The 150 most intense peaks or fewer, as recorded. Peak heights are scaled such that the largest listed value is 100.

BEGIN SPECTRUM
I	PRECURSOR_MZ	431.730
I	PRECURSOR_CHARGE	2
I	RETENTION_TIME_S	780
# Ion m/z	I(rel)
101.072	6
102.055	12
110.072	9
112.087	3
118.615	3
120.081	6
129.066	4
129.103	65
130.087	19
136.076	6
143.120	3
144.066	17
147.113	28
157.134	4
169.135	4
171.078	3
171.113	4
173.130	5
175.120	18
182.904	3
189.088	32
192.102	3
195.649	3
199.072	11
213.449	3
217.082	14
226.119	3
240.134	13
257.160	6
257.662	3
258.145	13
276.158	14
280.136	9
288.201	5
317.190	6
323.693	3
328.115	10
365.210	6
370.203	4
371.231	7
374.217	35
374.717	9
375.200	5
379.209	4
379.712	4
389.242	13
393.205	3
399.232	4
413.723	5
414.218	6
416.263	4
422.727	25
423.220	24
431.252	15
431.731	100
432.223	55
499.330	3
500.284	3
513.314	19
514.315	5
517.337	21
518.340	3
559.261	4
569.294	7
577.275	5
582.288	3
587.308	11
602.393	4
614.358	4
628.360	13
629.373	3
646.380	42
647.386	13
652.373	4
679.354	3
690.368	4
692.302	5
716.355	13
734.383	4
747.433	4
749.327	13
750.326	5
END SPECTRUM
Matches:
1) DTEKIEK - 0.99
PTMs: none
Intensity explained: 62%
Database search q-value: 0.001
Residues the ladder does not order: none
Interpreted peaks: 102.06 immonium E; 129.10 y1-H2O; 130.09 y1-NH3; 147.11 y1; 189.09 a2; 199.07 b2-H2O; 217.08 b2; 258.15 y2-H2O; 276.16 y2; 323.69 y5²⁺; 328.12 b3-H2O; 365.21 y6-H2O²⁺; 371.23 y3-H2O; 374.22 y6²⁺; 374.72 y6²⁺ M+1; 389.24 y3; 422.73 prec-H2O²⁺; 423.22 prec-NH3²⁺; 431.73 prec²⁺; 499.33 y4-H2O; 517.34 y4; 518.34 y4 M+1; 569.29 b5-H2O; 587.31 b5; 628.36 y5-H2O; 646.38 y5; 647.39 y5 M+1; 716.36 b6; 747.43 y6

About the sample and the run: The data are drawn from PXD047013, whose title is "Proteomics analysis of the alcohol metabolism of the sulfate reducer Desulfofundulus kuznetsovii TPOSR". This one is from Desulfofundulus sp. TPOSR. The peptides come from proteins digested with trypsin. MS instrument: Orbitrap Exploris 480 | fragmentation: HCD.